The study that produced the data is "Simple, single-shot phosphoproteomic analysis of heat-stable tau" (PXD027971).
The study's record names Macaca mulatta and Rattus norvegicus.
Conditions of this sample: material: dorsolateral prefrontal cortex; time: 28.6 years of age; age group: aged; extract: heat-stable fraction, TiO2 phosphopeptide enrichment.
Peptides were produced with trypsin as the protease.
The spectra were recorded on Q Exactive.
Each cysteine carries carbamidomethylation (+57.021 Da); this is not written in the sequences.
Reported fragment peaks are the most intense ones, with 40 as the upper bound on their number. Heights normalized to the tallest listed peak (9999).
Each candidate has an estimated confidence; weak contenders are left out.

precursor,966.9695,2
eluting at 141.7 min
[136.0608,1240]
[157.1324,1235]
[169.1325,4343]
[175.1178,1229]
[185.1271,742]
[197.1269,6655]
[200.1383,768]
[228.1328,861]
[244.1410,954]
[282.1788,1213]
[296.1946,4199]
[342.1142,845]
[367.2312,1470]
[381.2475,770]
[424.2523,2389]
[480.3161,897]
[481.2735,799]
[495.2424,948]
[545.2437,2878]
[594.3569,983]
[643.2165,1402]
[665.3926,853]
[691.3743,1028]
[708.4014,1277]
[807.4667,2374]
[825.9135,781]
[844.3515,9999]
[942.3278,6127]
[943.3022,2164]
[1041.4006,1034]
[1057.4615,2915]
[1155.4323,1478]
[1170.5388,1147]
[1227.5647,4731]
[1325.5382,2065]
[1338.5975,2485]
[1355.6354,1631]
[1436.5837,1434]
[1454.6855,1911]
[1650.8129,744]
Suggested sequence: AIPVVQGLNVPSDWDS(+79.97)R
Reliability: very high, 99%
PTMs: phosphorylation on S16; Elemental formula: C82H130N23O29P; Calculated monoisotopic mass: 1931.9142 Da; Explained intensity: 84%; Bond coverage: 12 of 16; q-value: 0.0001; Protein: Osteopontin isoform a (SPP1, F7F5M6); Position in protein: 204-220; Order taken from the database: A1-I2, P11-D13, W14-D15
Peak identities:
[136.0608,1240] (none)
[157.1324,1235] (a2)
[169.1325,4343] (PV-CO internal)
[175.1178,1229] (y1)
[185.1271,742] (b2)
[197.1269,6655] (PV internal)
[200.1383,768] (VQ-CO internal)
[228.1328,861] (VQ internal)
[244.1410,954] (y2-H3PO4)
[282.1788,1213] (b3)
[296.1946,4199] (PVV internal)
[342.1142,845] (y2)
[367.2312,1470] (none)
[381.2475,770] (b4)
[424.2523,2389] (PVVQ internal)
[480.3161,897] (b5)
[481.2735,799] (PVVQG internal)
[495.2424,948] (none)
[545.2437,2878] (y4-H3PO4)
[594.3569,983] (PVVQGL internal)
[643.2165,1402] (y4)
[665.3926,853] (b7)
[691.3743,1028] (none)
[708.4014,1277] (none)
[807.4667,2374] (none)
[825.9135,781] (y15-H3PO4^2)
[844.3515,9999] (y7-H3PO4)
[942.3278,6127] (y7)
[943.3022,2164] (none)
[1041.4006,1034] (y8)
[1057.4615,2915] (y9-H3PO4)
[1155.4323,1478] (y9)
[1170.5388,1147] (y10-H3PO4)
[1227.5647,4731] (y11-H3PO4)
[1325.5382,2065] (y11)
[1338.5975,2485] (none)
[1355.6354,1631] (y12-H3PO4)
[1436.5837,1434] (y12-NH3)
[1454.6855,1911] (y13-H3PO4)
[1650.8129,744] (y15-H3PO4)